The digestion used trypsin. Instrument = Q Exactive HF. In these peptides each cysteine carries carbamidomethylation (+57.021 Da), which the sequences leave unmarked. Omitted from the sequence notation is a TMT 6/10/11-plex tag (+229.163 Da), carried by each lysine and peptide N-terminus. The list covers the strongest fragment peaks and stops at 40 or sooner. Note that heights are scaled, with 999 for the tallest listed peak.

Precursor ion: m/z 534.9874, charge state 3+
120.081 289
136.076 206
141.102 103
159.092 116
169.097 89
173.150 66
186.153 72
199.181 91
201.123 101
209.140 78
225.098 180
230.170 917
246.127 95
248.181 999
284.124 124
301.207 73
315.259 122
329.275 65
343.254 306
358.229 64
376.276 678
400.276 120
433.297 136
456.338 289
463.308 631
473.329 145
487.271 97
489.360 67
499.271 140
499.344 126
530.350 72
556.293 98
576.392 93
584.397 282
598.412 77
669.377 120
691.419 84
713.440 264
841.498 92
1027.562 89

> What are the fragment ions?
376.276 y1 +K | 463.308 y2 +S | 576.392 y3 +I | 691.419 y4 +D | 343.254 b1 +I | 456.338 b2 +L | 584.397 b3 +Q | 713.440 b4 +E | 841.498 b6 +AG | 1027.562 b8 +AD | 315.259 a1 | 230.170 cleaved tag

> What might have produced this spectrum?
1. ILQEAGADISK (confident, 99%)

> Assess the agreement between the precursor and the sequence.
The error is +0.6 ppm, given a calculated m/z of 534.9871.

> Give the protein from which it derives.
N-acetyltaurine hydrolase (Pter, Q60866), residues 215 to 225.

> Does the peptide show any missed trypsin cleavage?
It has none.